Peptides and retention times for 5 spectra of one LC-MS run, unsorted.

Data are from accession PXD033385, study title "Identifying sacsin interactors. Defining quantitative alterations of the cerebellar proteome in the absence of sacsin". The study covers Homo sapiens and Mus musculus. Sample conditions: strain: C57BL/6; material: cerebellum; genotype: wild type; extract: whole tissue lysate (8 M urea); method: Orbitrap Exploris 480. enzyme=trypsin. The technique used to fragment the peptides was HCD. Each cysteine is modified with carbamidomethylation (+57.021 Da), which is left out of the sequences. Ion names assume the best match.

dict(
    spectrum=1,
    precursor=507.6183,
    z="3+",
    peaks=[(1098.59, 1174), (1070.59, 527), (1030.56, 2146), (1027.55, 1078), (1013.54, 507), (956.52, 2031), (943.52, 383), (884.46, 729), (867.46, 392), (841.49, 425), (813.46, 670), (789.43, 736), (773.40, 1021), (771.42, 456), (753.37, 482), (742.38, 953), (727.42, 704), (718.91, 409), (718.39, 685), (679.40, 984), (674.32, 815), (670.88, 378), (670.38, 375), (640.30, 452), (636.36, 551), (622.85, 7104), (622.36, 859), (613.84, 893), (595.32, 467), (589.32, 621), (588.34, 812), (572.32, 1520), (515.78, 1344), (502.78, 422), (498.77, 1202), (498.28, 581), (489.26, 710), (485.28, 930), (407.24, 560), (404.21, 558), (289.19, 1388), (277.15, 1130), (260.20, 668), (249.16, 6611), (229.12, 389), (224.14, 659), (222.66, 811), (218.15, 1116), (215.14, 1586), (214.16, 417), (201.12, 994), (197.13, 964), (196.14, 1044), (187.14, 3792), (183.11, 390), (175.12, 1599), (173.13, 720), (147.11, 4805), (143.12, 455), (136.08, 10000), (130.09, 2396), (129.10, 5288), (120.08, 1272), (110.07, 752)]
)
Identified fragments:
- 136.08: imm(Y)
- 622.85: y12^2
- 249.16: a2
- 129.10: y1-H2O
- 147.11: y1
- 187.14: internal IT-CO
- 130.09: y1-NH3
- 1030.56: y10
- 215.14: internal IT
- 572.32: y11^2
- 289.19: y3
- 515.78: y10^2
- 277.15: b2
- 218.15: y2
- 201.12: y2-NH3
- 197.13: internal IT-H2O
- 404.21: y4
- 1013.54: y10-NH3
- 502.78: b9^2
- 229.12: internal ID
- 670.88: y13-NH3^2
- 670.38: y13-H2O^2
Best hit: YITISGNRVIDAAK
Est. probability: 99%
Alternative assignments: nothing close
tR = 37.5 min

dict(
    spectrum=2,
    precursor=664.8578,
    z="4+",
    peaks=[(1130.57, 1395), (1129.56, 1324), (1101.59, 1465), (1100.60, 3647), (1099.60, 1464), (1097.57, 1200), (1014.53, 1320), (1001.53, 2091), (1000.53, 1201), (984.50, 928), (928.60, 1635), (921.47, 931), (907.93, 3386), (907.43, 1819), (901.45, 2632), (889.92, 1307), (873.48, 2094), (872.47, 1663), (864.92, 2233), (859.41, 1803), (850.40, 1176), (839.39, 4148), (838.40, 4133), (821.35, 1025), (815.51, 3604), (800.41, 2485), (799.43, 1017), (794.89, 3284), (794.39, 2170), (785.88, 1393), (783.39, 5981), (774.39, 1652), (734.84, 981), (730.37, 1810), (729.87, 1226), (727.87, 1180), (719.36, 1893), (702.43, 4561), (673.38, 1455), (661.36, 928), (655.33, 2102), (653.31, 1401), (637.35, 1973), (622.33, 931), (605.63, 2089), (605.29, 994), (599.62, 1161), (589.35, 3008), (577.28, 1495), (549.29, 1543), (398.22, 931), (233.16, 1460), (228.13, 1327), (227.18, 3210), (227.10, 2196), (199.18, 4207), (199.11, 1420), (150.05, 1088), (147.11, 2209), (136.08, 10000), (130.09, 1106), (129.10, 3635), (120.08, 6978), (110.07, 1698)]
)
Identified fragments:
- 136.08: imm(Y)
- 120.08: imm(F)
- 783.39: b13^2
- 702.43: y6
- 129.10: y1-H2O
- 815.51: y7
- 589.35: y5
- 864.92: b14^2
- 147.11: y1
- 655.33: b11^2
- 719.36: b12^2
- 110.07: imm(H)
- 774.39: b13-H2O^2
- 928.60: y8
- 549.29: b9^2
- 233.16: a2
- 1097.57: b9
- 130.09: y1-NH3
- 799.43: y20^3
- 398.22: b3
- 921.47: b15^2
Best hit: FIHLLRSDDPDQQYLILNTARK
Est. probability: 99%
Alternative assignments: nothing close
tR = 52.1 min

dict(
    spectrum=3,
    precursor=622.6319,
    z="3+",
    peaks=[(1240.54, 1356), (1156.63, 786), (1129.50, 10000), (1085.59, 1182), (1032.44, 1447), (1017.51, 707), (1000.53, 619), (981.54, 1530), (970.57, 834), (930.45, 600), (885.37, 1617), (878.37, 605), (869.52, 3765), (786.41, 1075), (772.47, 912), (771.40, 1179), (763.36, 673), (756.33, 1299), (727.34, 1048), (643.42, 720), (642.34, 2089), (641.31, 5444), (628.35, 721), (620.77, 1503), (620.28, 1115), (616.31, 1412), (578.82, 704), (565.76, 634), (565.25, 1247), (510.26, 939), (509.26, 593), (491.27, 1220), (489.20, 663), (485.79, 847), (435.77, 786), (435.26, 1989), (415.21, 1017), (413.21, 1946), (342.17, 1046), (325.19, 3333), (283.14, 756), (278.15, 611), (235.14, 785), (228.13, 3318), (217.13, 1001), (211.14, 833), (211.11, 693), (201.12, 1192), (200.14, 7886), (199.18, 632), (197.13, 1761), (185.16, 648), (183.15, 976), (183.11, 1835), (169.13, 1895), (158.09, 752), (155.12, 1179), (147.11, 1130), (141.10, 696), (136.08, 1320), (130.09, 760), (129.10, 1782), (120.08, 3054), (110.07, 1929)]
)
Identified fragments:
- 1129.50: y9
- 200.14: a2
- 641.31: y5
- 325.19: internal PVQ
- 228.13: b2
- 120.08: imm(F)
- 413.21: b4
- 110.07: imm(H)
- 169.13: internal PV-CO
- 129.10: y1-H2O
- 197.13: internal PV
- 885.37: y7
- 620.77: y10-NH3^2
- 1032.44: y8
- 1240.54: y10-NH3
- 756.33: y6
- 565.25: y9^2
- 147.11: y1
- 620.28: y10-H2O^2
- 727.34: y12^2
- 342.17: b3
- 415.21: y3
- 510.26: b5
- 130.09: y1-NH3
- 283.14: internal NAP
- 211.11: b2-NH3
- 489.20: internal PFED
- 278.15: y2
Best hit: NLNAPVQPFEDPEHMK
Est. probability: 99%
Alternative assignments: nothing close
tR = 44.1 min

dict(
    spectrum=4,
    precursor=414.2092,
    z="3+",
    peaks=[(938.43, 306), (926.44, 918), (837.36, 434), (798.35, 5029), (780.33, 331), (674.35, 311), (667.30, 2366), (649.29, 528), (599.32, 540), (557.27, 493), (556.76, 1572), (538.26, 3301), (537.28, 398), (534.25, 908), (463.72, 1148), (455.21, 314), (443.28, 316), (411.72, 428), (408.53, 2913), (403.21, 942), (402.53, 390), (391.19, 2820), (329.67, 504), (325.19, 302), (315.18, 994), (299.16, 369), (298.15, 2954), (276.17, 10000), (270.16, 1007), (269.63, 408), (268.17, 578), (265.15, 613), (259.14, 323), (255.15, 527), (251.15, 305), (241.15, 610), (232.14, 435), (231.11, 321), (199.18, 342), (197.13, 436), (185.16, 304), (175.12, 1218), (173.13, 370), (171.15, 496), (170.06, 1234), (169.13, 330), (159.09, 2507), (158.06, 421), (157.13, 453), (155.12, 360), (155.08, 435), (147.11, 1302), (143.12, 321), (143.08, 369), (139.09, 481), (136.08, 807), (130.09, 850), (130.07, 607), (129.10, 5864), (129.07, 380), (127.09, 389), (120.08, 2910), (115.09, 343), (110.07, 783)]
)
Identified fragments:
- 276.17: y2
- 798.35: y6
- 538.26: y4
- 298.15: b2-NH3
- 408.53: prec-NH3^3
- 120.08: imm(F)
- 391.19: y3
- 159.09: imm(W)
- 667.30: y5
- 556.76: y8^2
- 175.12: y1
- 463.72: y7^2
- 315.18: b2
- 926.44: y7
- 649.29: y5-H2O
- 269.63: y4^2
- 780.33: y6-H2O
- 259.14: y2-NH3
- 443.28: b3
- 455.21: y7-NH3^2
Best hit: KWKMEFDTR
Est. probability: 99%
Alternative assignments: nothing close
tR = 30.0 min

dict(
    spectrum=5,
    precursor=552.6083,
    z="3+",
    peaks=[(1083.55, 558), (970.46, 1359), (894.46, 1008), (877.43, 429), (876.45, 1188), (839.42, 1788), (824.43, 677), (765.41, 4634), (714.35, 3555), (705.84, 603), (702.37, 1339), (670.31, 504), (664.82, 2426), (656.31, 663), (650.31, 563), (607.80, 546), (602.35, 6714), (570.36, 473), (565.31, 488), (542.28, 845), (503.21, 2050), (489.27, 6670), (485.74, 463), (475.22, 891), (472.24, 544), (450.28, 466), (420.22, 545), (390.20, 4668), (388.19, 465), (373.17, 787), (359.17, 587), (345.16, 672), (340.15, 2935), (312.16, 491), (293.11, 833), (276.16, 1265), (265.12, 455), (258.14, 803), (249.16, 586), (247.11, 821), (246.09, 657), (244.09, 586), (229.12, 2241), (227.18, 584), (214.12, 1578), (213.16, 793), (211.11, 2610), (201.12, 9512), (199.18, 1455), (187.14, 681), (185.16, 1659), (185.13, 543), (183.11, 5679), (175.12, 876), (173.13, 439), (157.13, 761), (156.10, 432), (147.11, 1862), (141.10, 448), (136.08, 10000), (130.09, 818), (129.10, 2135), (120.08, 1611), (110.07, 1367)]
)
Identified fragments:
- 201.12: a2
- 714.35: y11^2
- 211.11: b2-H2O
- 664.82: y10^2
- 229.12: b2
- 129.10: y1-H2O
- 147.11: y1
- 839.42: y6
- 120.08: imm(F)
- 110.07: imm(H)
- 970.46: y7
- 702.37: y5
- 542.28: y8^2
- 130.09: y1-NH3
- 345.16: internal VNM
- 656.31: y10-NH3^2
- 705.84: y11-NH3^2
- 359.17: internal NML
- 1083.55: y8
- 607.80: y9^2
- 420.22: y6^2
- 565.31: y4
- 450.28: y3
- 485.74: y7^2
Best hit: DIVNMLMHHDRFK
Est. probability: 99%
Alternative assignments: nothing close
tR = 51.6 min